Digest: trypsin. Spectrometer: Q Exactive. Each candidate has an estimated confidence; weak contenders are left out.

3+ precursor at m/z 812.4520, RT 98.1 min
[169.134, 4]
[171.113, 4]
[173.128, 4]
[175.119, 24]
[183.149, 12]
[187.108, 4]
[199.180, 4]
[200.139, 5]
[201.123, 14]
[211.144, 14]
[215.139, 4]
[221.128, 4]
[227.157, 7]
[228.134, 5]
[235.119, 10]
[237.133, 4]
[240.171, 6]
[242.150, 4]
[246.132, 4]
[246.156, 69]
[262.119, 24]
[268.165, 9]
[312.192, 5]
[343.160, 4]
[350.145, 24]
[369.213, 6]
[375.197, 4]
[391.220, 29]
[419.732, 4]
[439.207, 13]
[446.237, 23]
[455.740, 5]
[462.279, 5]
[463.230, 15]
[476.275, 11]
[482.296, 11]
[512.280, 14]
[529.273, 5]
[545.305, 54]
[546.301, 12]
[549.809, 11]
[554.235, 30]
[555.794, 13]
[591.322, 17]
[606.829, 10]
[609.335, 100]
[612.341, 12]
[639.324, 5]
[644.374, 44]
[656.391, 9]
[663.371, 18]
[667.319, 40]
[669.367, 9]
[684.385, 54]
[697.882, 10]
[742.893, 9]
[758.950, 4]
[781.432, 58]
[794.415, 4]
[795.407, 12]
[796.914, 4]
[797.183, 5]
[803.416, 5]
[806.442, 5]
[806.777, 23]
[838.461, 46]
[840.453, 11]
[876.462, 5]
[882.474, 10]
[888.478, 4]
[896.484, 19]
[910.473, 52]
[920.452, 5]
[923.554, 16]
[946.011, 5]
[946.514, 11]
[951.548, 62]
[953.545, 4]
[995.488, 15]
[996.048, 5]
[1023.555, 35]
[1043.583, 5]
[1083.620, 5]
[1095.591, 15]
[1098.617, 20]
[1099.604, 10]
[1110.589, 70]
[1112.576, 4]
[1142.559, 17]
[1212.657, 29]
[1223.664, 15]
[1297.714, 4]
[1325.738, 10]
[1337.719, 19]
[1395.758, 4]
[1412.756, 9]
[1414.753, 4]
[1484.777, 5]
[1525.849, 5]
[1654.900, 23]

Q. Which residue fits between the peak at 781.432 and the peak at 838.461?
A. The distance between the peaks is 57.029, which fits the residue mass of glycine (G), 57.021.

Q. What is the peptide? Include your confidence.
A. RPIVSMPGIFNLSLEHVVAEAR
Estimated probability: 90%

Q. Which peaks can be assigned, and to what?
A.
171.113	int GI
173.128	int LS-CO
175.119	y(1)
183.149	int PI-CO
187.108	int VS
200.139	int NL-CO
201.123	int LS
211.144	int PI
228.134	int NL
237.133	b(2)-NH3
246.156	y(2)
262.119	int FN
268.165	int PGI
375.197	y(3)
391.220	b(7)++
419.732	b(8)++
446.237	y(4)
455.740	y(8)++
476.275	b(9)++
512.280	y(9)++
529.273	int PGIFN
545.305	y(5)
549.809	b(10)++
555.794	y(10)++
606.829	b(11)++
612.341	y(11)++
644.374	y(6)
656.391	a(6)
663.371	b(12)++
669.367	y(12)++
684.385	b(6)
697.882	b(13)-H2O++
742.893	y(13)++
781.432	b(7)
806.442	precursor-H2O+++
806.777	precursor-NH3+++
838.461	b(8)
876.462	y(16)++
896.484	b(16)++
910.473	y(8)
923.554	a(9)
946.011	b(17)++
946.514	b(17)++ iso1
951.548	b(9)
1023.555	y(9)
1095.591	b(20)++
1098.617	b(10)
1110.589	y(10)
1212.657	b(11)
1223.664	y(11)
1325.738	b(12)
1337.719	y(12)
1395.758	b(13)-NH3
1412.756	b(13)
1484.777	y(13)
1525.849	b(14)
1654.900	b(15)